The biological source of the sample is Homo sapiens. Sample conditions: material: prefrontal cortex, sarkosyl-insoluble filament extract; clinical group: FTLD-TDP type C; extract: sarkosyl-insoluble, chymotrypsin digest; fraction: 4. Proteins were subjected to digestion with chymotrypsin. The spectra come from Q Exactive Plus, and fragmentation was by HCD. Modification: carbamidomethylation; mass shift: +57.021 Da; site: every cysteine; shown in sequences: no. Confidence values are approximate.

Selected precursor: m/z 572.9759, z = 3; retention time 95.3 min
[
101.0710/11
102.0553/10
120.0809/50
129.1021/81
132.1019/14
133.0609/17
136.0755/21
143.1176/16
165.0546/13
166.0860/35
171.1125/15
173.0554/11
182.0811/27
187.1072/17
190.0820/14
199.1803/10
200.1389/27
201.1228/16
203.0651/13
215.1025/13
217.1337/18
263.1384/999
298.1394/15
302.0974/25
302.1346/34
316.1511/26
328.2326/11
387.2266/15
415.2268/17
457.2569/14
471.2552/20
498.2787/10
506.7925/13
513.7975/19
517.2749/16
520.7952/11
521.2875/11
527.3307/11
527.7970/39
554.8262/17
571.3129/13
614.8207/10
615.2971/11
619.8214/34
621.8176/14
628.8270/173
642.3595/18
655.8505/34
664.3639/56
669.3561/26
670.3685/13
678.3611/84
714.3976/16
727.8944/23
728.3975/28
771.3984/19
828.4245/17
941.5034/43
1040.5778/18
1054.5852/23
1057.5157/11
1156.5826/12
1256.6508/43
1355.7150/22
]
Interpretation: AKKAQDEGLLSDVVPF
Posterior probability: 0.99
Could also be: none close
Modifications: none
Molecular formula: C77H125N19O25
Mass error: -2.1 ppm
Share of listed intensity explained: 78%
Bonds covered: 13 of 15
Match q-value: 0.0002
Protein match: Trifunctional enzyme subunit beta, mitochondrial (HADHB, P55084)
Position in protein: 252-267
Protein's organism: Homo sapiens
Precursor neutral mass: 1715.906 Da
Explained peaks:
| m/z | ion |
|---|---|
| 263.14 | y2 |
| 628.83 | b12++ |
| 678.36 | b13++ |
| 120.08 | imm(F) |
| 1256.65 | b12 |
| 941.50 | b9 |
| 527.80 | b10++ |
| 166.09 | y1 |
| 302.13 | SDV internal |
| 619.82 | b12-H2O++ |
| 728.40 | b14++ M+1 |
| 200.14 | b2 |
| 316.15 | LSD internal |
| 669.36 | b13-H2O++ |
| 302.10 | DEG internal |
| 1054.59 | b10 |
| 727.89 | b14++ |
| 1355.72 | b13 |
| 471.26 | b9++ |
| 771.40 | b7 |
| 642.36 | b6 |
| 828.42 | b8 |
| 187.11 | DV-CO internal |
| 201.12 | LS internal |
| 143.12 | GL-CO internal |
| 171.11 | GL internal |
| 298.14 | LSD-H2O internal |
| 215.10 | DV internal |
| 203.07 | SD internal |
| 571.31 | b11++ |
| 101.07 | imm(Q) |
| 527.33 | b5 |
| 328.23 | b3 |
| 102.06 | imm(E) |